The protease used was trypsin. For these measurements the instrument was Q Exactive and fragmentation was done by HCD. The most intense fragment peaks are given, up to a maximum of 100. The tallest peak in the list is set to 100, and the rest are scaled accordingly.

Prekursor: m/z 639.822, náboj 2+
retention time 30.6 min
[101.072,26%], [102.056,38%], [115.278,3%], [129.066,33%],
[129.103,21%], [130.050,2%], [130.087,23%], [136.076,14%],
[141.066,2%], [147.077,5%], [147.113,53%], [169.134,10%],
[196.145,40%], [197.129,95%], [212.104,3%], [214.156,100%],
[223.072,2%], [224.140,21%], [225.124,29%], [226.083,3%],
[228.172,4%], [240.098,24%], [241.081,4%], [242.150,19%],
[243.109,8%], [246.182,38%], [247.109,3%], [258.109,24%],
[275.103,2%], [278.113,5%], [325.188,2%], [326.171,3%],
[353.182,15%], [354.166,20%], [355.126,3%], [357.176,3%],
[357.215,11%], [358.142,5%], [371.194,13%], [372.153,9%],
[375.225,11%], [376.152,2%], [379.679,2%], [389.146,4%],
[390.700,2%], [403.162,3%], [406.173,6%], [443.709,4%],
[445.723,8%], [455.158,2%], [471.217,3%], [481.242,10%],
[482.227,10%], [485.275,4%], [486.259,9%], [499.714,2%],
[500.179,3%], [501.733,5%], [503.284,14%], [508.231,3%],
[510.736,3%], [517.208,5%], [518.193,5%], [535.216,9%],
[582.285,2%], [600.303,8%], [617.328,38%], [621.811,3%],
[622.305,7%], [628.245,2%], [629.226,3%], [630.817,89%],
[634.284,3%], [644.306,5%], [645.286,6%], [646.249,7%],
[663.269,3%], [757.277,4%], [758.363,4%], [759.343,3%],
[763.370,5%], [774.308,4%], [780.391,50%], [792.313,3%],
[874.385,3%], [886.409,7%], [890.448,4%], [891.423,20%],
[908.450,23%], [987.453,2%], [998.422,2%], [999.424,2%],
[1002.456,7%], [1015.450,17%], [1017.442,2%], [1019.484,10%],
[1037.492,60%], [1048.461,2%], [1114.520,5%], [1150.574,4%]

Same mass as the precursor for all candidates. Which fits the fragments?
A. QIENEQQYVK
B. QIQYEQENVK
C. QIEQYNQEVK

Best fit: C
The matched b and y ions number 7 for A, 6 for B and 12 for C.

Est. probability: 99%
Peak assignments: 101.072 = a1 | 102.056 = Imm-E | 129.103 = y1-H2O | 130.087 = y1-NH3 | 136.076 = Imm-Y | 147.113 = y1 | 214.156 = a2 | 224.140 = b2-H2O | 225.124 = b2-NH3 | 228.172 = y2-H2O | 240.098 = int EQ-H2O | 242.150 = b2 | 243.109 = int NQ | 246.182 = y2 | 258.109 = int EQ | 278.113 = int YN | 353.182 = b3-H2O | 354.166 = b3-NH3 | 357.176 = int QEV | 357.215 = y3-H2O | 371.194 = b3 | 372.153 = int NQE | 375.225 = y3 | 390.700 = y6²⁺ | 406.173 = int QYN | 445.723 = y7-H2O²⁺ | 481.242 = b4-H2O | 482.227 = b4-NH3 | 485.275 = y4-H2O | 486.259 = y4-NH3 | 503.284 = y4 | 510.736 = y8-NH3²⁺ | 535.216 = int EQYN | 600.303 = y5-NH3 | 617.328 = y5 | 630.817 = p-H2O²⁺ | 644.306 = b5-H2O | 645.286 = b5-NH3 | 763.370 = y6-NH3 | 780.391 = y6 | 886.409 = b7-H2O | 891.423 = y7-NH3 | 908.450 = y7 | 1015.450 = b8-H2O | 1019.484 = y8-H2O | 1037.492 = y8 | 1114.520 = b9-H2O | 1150.574 = y9